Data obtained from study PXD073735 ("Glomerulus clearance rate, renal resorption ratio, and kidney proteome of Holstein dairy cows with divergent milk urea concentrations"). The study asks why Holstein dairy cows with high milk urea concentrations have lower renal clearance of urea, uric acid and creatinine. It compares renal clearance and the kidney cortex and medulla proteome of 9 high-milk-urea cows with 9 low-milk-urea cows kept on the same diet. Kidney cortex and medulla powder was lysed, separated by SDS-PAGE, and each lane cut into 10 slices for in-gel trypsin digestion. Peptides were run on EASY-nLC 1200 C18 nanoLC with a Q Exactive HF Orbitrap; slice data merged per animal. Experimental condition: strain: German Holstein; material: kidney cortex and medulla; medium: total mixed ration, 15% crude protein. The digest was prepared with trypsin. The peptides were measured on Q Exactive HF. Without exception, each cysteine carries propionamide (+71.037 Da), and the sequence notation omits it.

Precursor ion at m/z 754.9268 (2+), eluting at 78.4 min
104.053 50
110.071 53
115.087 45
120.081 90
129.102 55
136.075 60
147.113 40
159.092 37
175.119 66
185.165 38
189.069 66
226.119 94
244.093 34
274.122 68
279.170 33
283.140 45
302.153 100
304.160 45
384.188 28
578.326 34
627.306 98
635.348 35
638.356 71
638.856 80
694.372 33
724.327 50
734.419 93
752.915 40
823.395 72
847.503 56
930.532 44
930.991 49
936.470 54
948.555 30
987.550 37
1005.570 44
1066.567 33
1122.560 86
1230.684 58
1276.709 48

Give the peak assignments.
279.170 → y2+ +LF
578.326 → b5+
635.348 → b6+ +G
734.419 → b7+ +V
847.503 → b8+ +L
948.555 → b9+ +T
1005.570 → b10+ +G
1230.684 → b12+ +PQ
930.532 → b9-H2O+
987.550 → b10-H2O+
283.140 → int GPQ
384.188 → int TGPQ
110.071 → Imm-H
120.081 → Imm-F

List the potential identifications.
1. VVEHLGVLTGPQLF, very strong

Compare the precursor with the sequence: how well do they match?
The calculated value is m/z 754.9272, and the resulting error is -0.5 ppm.

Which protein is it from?
Epidermal growth factor receptor kinase substrate 8-like protein 2 (EPS8L2, G5E5T1), residues 781 to 794.

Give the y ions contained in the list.
y2.